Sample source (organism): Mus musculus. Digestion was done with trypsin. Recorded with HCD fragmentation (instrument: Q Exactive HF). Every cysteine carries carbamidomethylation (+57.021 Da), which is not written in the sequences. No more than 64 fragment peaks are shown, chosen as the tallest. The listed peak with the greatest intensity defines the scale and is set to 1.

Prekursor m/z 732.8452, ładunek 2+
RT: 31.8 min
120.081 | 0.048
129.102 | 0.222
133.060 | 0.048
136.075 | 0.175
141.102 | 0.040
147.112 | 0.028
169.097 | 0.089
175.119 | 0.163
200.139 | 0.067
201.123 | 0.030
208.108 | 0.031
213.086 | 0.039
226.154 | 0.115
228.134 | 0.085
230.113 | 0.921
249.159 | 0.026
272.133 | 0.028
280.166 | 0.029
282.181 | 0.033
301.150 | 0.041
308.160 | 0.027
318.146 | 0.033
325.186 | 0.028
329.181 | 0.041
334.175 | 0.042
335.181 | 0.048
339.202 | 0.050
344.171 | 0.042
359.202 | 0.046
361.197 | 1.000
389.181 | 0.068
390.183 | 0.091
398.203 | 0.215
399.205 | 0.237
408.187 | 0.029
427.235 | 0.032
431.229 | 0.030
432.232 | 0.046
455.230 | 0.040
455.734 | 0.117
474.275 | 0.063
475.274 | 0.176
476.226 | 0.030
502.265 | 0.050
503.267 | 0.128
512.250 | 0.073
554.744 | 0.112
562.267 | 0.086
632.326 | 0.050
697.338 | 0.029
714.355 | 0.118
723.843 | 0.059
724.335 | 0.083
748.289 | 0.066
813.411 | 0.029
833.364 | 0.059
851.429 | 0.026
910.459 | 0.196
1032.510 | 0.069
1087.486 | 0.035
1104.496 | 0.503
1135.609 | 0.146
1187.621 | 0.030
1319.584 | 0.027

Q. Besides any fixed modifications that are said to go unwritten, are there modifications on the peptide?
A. Negative.

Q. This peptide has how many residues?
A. Number of residues: 11.

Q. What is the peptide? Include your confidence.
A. KLDEMTDRDWR
Est. probability: 99%

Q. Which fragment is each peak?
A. 175.119 (y1), 339.202 (b3-H2O), 344.171 (y2-NH3), 361.197 (y2), 408.187 (b7-H2O(2+)), 476.226 (y3), 554.744 (y8(2+)), 632.326 (y4), 723.843 (prec-H2O(2+)), 724.335 (prec-NH3(2+)), 833.364 (b7), 1104.496 (b9)
Likely co-fragmented peptide: NLTPKPPIEDSPR, 2+, precursor 732.39. Ions: 228.134 (b2), 329.181 (b3), 359.202 (y3), 813.411 (y7), 910.459 (y8), 1135.609 (y10)